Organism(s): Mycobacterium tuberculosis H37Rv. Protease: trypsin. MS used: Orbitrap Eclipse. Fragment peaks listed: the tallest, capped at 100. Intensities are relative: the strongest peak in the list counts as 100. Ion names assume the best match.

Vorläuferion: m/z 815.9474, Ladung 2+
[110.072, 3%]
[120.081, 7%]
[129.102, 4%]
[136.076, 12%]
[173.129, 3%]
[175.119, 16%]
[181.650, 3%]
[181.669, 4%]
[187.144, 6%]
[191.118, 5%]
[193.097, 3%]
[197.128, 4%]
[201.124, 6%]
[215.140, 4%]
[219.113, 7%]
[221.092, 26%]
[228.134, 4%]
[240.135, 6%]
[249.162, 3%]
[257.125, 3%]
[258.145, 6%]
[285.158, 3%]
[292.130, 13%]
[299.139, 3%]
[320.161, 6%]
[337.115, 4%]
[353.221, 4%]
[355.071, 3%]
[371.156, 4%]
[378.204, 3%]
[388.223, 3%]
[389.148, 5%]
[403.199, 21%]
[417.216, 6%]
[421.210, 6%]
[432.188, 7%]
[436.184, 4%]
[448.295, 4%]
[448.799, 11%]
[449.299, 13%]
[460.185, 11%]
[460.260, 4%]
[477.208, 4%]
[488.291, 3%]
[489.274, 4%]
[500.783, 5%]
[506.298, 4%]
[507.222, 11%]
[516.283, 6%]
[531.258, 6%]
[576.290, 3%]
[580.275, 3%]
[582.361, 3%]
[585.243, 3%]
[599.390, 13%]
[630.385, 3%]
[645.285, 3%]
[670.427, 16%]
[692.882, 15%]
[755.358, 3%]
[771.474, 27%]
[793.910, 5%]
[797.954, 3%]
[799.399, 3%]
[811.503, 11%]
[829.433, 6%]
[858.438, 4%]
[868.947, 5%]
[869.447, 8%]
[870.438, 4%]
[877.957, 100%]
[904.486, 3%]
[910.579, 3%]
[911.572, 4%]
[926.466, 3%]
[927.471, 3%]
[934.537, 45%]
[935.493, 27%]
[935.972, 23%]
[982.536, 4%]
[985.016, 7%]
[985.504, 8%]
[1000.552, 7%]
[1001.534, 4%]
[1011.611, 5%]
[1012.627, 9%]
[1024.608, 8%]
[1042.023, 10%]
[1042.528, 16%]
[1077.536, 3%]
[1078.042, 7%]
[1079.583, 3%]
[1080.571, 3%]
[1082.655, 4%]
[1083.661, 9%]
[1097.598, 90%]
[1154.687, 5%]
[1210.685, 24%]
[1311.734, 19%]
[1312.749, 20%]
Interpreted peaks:
136.08: imm(Y)
175.12: y1
193.10: a2
221.09: b2
240.14: internal GVT-H2O
258.15: internal GVT
320.16: b3
378.20: internal TIY
403.20: b4-H2O
421.21: b4
516.28: b5-H2O
582.36: y5-NH3
599.39: y5
670.43: y6
771.47: y7
934.54: y8
1079.58: y9-H2O
1080.57: y9-NH3
1097.60: y9
1210.69: y10
1311.73: y11
Potential peptides:
1. YGVTIYYTAPTLIR | 99%
Molecular formula: C78H119N17O21; Precursor mass error: +2.2 ppm; Bonds covered: 9 of 13; Source protein: Acetyl-coenzyme A synthetase (acsA, P9WQD1)